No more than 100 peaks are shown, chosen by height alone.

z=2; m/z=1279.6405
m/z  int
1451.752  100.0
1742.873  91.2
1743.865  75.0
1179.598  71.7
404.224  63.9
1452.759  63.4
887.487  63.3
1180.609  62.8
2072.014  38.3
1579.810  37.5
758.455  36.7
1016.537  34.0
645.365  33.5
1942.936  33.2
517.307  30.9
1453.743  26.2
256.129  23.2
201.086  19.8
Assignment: SKAEAESLYQSK[Carbamidomethyl]YEELQITAGR
Confidence: 70%
Competing matches: anything else - 30%
Fragment matches: 404.224 y4 | 517.307 y5 | 645.365 y6 | 758.455 y7 | 887.487 y8 | 1016.537 y9 | 1179.598 y10 | 1451.752 y12 | 1579.810 y13 | 1742.873 y14 | 2072.014 y17 | 201.086 AE internal | 1180.609 y10 13C | 1452.759 y12 13C | 1743.865 y14 13C

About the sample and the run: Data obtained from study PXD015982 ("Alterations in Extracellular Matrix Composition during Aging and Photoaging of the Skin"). The sample was obtained from Homo sapiens. Sample details: material: skin, inner arm (sun-protected). Proteins were cut into peptides with trypsin. Instrument for these spectra: LTQ Orbitrap Velos.